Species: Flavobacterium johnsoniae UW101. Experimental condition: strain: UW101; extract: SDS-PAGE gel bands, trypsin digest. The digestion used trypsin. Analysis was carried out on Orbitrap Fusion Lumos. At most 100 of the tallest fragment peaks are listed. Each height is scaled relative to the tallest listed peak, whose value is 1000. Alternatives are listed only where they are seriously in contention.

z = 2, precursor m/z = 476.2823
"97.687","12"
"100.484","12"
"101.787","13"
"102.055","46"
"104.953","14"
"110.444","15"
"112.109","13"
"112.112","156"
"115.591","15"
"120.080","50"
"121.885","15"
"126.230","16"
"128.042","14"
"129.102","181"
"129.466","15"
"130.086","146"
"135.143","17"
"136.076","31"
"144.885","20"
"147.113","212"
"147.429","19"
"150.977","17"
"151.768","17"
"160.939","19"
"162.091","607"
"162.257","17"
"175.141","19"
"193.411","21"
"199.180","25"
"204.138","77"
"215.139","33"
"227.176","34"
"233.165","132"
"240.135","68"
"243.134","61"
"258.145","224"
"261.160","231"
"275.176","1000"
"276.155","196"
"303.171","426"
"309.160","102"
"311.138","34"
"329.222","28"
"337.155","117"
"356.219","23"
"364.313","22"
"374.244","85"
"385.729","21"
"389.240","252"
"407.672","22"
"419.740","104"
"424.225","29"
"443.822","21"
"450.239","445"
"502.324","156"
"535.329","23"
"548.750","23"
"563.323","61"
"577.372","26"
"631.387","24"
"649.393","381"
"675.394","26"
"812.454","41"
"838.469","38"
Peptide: (+26.02)-LYFLLEK (prob. 0.85); something unlisted (prob. 0.15)
Share of listed intensity explained: 75%; Backbone bonds with an ion: 6 of 6; Protein: Uncharacterized protein (Fjoh_2066, A5FI72)
Peak annotations: {"147.113": "y(1)", "276.155": "y(2)", "389.240": "y(3)", "502.324": "y(4)", "649.393": "y(5)", "812.454": "y(6)", "303.171": "b(2)", "450.239": "b(3)", "563.323": "b(4)", "129.102": "y(1)-H2O", "130.086": "y(1)-NH3", "258.145": "y(2)-H2O", "631.387": "y(5)-H2O", "112.112": "a(1)", "275.176": "a(2)", "535.329": "a(4)", "199.180": "internal LL-CO", "215.139": "internal LE-CO", "227.176": "internal LL", "233.165": "internal FL-CO", "243.134": "internal LE", "261.160": "internal FL", "311.138": "internal YF", "356.219": "internal LLE", "374.244": "internal FLL", "424.225": "internal YFL", "102.055": "imm(E)", "120.080": "imm(F)", "136.076": "imm(Y)"}